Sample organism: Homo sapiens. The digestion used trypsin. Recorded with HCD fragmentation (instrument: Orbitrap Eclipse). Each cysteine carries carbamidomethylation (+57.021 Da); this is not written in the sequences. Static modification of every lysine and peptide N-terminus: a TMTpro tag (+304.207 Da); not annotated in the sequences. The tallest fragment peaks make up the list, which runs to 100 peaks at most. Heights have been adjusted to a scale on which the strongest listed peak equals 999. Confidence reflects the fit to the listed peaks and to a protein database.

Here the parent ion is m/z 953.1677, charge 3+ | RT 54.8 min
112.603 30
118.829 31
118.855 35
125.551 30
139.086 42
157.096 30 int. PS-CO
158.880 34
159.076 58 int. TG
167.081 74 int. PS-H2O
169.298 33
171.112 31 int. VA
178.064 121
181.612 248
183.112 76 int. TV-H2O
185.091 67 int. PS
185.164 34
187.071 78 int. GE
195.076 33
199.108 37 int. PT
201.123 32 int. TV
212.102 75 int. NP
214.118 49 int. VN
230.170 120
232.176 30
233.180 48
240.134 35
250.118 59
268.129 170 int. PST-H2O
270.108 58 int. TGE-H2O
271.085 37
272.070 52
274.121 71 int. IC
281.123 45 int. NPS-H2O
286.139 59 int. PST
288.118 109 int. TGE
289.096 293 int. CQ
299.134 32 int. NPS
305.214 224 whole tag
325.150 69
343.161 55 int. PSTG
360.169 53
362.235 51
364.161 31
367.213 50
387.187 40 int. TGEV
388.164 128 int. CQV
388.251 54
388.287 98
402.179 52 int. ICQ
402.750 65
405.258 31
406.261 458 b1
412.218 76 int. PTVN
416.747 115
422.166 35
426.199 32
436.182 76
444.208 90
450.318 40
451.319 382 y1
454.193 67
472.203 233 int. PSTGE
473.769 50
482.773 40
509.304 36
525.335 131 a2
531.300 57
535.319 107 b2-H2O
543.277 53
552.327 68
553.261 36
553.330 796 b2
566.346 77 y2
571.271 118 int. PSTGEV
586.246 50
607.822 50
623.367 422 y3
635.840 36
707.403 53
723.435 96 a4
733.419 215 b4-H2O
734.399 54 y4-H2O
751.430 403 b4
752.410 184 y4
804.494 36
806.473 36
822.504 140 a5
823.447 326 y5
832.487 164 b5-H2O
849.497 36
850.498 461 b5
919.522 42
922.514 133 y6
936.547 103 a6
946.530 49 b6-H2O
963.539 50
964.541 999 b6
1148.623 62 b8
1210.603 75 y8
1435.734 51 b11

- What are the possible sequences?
  TFPTVNPSTGEVICQVAEGDK [99%]

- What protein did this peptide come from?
  Aldehyde dehydrogenase, mitochondrial (ALDH2, P05091), residues 53 to 73.

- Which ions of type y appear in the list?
  y1, y2, y3, y4, y5, y6 and y8.